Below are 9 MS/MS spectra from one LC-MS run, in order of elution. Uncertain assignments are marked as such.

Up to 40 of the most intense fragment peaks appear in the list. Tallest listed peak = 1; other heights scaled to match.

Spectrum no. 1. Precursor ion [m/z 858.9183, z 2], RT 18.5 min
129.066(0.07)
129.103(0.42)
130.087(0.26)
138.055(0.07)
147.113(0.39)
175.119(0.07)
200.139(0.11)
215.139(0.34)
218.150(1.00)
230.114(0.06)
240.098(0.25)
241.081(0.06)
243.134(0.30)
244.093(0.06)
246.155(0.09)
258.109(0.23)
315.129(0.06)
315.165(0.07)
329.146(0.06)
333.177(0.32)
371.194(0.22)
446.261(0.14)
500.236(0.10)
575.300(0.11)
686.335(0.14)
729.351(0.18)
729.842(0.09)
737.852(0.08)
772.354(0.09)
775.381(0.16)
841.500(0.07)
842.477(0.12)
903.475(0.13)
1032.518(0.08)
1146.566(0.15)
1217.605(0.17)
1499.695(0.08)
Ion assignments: 147.113 y(1) +K; 218.150 y(2) +A; 333.177 y(3) +D; 446.261 y(4) +I; 575.300 y(5) +E; 775.381 y(7) +AE; 903.475 y(8) +K; 1032.518 y(9) +E; 1146.566 y(10) +N; 1217.605 y(11) +A; 737.852 y(13) 2+ +QE; 243.134 b(2) +IE; 371.194 b(3) +Q; 500.236 b(4) +E; 1499.695 b(13); 129.103 y(1)-H2O; 130.087 y(1)-NH3; 200.139 y(2)-H2O; 315.165 y(3)-H2O; 686.335 y(6)-H2O; 729.351 y(13)-NH3 2+; 215.139 a(2); 230.114 int. EQ-CO; 240.098 int. EQ-H2O; 244.093 int. NE; 258.109 int. EQ; 315.129 int. EAN; 329.146 int. QEA
Plausible peptides:
- IEQEANEKAEEIDAK	confident, 99%
Backbone bonds with an ion: 12 of 14 | Observed mass: 1715.822 Da | Residues whose order the peaks leave open: I1-E2, A9-E10

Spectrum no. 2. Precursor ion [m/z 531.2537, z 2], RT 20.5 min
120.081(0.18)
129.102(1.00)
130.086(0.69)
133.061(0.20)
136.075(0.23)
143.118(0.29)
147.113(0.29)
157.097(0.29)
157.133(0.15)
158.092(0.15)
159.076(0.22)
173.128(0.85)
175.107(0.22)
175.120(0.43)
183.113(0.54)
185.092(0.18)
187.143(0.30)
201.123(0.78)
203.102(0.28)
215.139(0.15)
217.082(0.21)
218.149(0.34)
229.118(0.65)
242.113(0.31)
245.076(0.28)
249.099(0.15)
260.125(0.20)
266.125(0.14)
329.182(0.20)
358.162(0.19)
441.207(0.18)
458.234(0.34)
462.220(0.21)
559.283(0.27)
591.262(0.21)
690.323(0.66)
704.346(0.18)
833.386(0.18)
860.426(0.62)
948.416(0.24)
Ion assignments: 147.113 y(1) +K; 218.149 y(2) +A; 462.220 y(4) +DE; 591.262 y(5) +E; 704.346 y(6) +L; 833.386 y(7) +E; 948.416 y(8) +D; 229.118 b(2) +LD; 358.162 b(3) +E; 129.102 y(1)-H2O; 130.086 y(1)-NH3; 329.182 y(3)-H2O; 201.123 a(2)
Plausible peptides:
- LDELEDEAK	confident, 99%
Backbone bonds with an ion: 7 of 8 | Species: Mus musculus | Observed mass: 1060.493 Da | Residues whose order the peaks leave open: D6-E7

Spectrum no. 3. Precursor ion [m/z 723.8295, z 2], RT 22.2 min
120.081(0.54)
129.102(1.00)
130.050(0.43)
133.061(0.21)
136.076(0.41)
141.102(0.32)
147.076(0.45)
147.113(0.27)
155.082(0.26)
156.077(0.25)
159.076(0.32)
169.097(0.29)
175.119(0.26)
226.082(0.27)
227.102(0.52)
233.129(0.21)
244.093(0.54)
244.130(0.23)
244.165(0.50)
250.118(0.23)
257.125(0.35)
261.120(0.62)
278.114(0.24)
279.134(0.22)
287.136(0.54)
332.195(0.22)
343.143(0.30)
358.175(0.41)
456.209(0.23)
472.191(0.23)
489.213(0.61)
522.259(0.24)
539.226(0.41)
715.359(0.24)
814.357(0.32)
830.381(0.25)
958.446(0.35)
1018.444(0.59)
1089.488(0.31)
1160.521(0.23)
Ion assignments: 147.076 y(1) +Q; 261.120 y(2) +N; 489.213 y(4) +PM; 244.130 b(2) +KD; 715.359 b(6); 830.381 b(7) +D; 958.446 b(8) +Q; 130.050 y(1)-NH3; 244.093 y(2)-NH3; 472.191 y(4)-NH3; 227.102 b(2)-NH3; 456.209 b(4)-H2O; 343.143 int. PMN
Plausible peptides:
- KDETQLDQPMNQ	confident, 99%
Backbone bonds with an ion: 6 of 11 | Species: Mus musculus | Observed mass: 1445.644 Da | Residues whose order the peaks leave open: K1-D2, E3-L6, P9-M10

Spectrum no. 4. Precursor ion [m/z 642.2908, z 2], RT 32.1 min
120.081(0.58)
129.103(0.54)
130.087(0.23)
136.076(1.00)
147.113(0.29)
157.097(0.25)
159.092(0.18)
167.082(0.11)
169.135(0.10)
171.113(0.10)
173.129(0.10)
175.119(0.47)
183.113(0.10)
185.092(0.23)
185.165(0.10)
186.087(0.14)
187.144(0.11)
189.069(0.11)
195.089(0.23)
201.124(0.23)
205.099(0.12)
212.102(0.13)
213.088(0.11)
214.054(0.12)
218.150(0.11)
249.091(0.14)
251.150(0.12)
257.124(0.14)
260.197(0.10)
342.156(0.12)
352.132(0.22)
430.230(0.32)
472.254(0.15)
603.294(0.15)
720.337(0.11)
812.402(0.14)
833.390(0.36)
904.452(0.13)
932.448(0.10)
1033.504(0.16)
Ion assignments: 175.119 y(1) +R; 472.254 y(4) +PAE; 603.294 y(5) +M; 833.390 y(7) +TE; 932.448 y(8) +V; 189.069 b(2) +MG; 352.132 b(3) +Y; 136.076 imm. Y
Plausible peptides:
- MGYVTEMPAER	confident, 99%
Backbone bonds with an ion: 6 of 10 | Species: Mus musculus | Observed mass: 1282.567 Da | Residues whose order the peaks leave open: M1-G2, T5-E6, P8-E10

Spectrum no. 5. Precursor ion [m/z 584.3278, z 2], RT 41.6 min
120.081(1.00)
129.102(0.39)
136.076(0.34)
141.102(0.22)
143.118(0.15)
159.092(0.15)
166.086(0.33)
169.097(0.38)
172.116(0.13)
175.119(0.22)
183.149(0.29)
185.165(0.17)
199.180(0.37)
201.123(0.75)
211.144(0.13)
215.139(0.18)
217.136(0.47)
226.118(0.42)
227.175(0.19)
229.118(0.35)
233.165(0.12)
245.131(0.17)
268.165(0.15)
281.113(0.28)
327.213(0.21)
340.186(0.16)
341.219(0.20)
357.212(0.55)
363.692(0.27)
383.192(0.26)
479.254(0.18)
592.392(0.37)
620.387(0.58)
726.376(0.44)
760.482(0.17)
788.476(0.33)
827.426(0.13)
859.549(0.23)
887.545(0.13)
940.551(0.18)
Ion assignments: 166.086 y(1) +F; 281.113 y(2) +D; 327.213 b(3) +AVR; 620.387 b(6) +PPV; 788.476 b(8) +PA; 887.545 b(9) +V; 726.376 y(7)-H2O; 143.118 a(2); 592.392 a(6); 760.482 a(8); 859.549 a(9); 268.165 int. VPA; 383.192 int. PAVD; 120.081 imm. F
Plausible peptides:
- AVRPPVPAVDF	confident, 99%
Backbone bonds with an ion: 5 of 10 | Species: Mus musculus | Observed mass: 1166.641 Da | Residues whose order the peaks leave open: A1-R3, P4-V6, P7-A8

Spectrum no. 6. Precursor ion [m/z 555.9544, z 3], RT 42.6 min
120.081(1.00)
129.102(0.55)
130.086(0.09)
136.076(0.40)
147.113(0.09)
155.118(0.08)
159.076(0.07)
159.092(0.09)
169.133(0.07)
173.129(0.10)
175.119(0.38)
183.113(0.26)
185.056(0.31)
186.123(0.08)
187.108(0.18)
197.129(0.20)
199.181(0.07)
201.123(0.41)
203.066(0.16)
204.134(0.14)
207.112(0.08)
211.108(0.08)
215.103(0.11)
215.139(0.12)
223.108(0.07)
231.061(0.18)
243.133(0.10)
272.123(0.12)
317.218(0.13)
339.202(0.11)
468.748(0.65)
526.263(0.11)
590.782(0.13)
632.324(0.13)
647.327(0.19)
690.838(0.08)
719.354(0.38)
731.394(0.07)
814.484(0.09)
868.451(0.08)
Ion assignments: 147.113 y(1) +K; 204.134 y(2) +G; 317.218 y(3) +L; 632.324 y(6) +AED; 731.394 y(7) +V; 868.451 y(8) +H; 129.102 y(1)-H2O; 130.086 y(1)-NH3; 186.123 y(2)-H2O; 187.108 y(2)-NH3; 211.108 b(2)-H2O; 201.123 a(2)
Plausible peptides:
- EVGVDVAQHVAEDLGK	probable, 90%
Backbone bonds with an ion: 6 of 15 | Species: Mus musculus | Observed mass: 1664.841 Da | Residues whose order the peaks leave open: E1-Q8, A11-D13

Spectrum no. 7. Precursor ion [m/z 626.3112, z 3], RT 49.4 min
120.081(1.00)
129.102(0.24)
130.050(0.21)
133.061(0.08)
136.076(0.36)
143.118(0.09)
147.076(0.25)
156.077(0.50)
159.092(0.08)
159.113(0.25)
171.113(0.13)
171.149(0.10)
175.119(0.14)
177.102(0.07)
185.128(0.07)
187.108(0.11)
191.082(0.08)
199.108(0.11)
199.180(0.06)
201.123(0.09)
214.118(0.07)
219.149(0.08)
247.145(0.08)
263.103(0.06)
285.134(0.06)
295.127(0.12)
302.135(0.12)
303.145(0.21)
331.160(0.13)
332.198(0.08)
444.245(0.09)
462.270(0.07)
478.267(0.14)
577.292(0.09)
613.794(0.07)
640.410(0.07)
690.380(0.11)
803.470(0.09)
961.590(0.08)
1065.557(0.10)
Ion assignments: 156.077 y(1) +H; 303.145 y(2) +F; 613.794 y(10) 2+; 171.113 b(2) +LG; 285.134 y(2)-H2O; 143.118 a(2); 120.081 imm. F; 136.076 imm. Y
Plausible peptides:
- LGFYGLHESDLDKVFH	likely, 70%
- none of these	unlikely, 30%
Observed mass: 1875.912 Da

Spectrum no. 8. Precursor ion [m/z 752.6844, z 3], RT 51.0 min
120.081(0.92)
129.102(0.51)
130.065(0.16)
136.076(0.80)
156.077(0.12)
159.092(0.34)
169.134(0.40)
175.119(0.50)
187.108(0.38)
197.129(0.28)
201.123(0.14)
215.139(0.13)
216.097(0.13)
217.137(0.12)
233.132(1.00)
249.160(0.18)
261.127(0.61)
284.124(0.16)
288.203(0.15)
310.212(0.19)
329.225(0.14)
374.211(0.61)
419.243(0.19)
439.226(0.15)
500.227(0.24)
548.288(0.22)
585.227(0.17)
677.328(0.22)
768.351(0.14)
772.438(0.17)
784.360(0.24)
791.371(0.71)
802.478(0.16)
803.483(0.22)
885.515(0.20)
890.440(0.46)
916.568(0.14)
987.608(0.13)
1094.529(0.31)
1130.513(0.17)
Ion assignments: 175.119 y(1) +R; 288.203 y(2) +I; 419.243 y(3) +M; 548.288 y(4) +E; 677.328 y(5) +E; 791.371 y(6) +N; 890.440 y(7) +V; 1094.529 y(9) +GF; 784.360 b(7); 216.097 int. SQ; 284.124 int. APD; 585.227 int. PDAWD; 120.081 imm. F; 136.076 imm. Y; 159.092 imm. W
Plausible peptides:
- KAPDAWDYSQGFVNEEMIR	confident, 99%
Backbone bonds with an ion: 9 of 18 | Species: Mus musculus | Observed mass: 2255.031 Da | Residues whose order the peaks leave open: K1-D7, Y8-Q10, G11-F12

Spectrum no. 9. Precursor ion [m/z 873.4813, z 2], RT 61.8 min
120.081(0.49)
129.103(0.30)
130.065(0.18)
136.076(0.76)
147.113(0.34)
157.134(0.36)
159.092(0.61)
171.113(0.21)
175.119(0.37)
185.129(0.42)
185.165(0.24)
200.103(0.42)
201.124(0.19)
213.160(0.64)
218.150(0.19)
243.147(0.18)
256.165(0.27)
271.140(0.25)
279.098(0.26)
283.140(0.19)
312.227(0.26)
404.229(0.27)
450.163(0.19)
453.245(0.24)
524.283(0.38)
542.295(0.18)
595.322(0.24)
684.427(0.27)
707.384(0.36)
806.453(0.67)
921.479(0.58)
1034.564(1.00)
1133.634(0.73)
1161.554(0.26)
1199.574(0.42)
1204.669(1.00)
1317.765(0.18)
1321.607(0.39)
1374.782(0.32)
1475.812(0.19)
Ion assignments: 175.119 y(1) +R; 707.384 y(6); 806.453 y(7) +V; 921.479 y(8) +D; 1034.564 y(9) +I; 1133.634 y(10) +V; 1204.669 y(11) +A; 1317.765 y(12) +L; 1374.782 y(13) +G; 1475.812 y(14) +T; 200.103 b(3) +AAG; 271.140 b(4) +A; 542.295 b(7) +TGL; 404.229 y(3)-NH3; 524.283 b(7)-H2O; 595.322 b(8)-H2O; 243.147 a(4); 157.134 int. LA-CO; 171.113 int. GL; 185.129 int. LA; 185.165 int. VI-CO; 213.160 int. VI; 120.081 imm. F
Plausible peptides:
- AAGATGLAVIDVATNVFR	confident, 99%
Backbone bonds with an ion: 11 of 17 | Species: Mus musculus | Observed mass: 1744.948 Da | Residues whose order the peaks leave open: A1-G3, A13-F17

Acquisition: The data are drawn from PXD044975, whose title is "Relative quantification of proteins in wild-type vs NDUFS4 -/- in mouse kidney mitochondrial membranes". Sampled organism(s): Mus musculus. The study examines how loss of complex I subunit NDUFS4, in a mouse model of Leigh syndrome, affects complex I structure, assembly and function. This dataset gives label-free relative quantification of proteins in kidney mitochondrial membranes from wild-type and ndufs4 knockout littermates, with repeated injections of one sample per genotype. Experimental condition: material: kidney mitochondrial membranes; genotype: Ndufs4 knockout (-/-); health: Leigh syndrome model; time: age 4-5 weeks. Digestion of the proteins employed trypsin. Instrument: Q Exactive HF (fragmentation by HCD).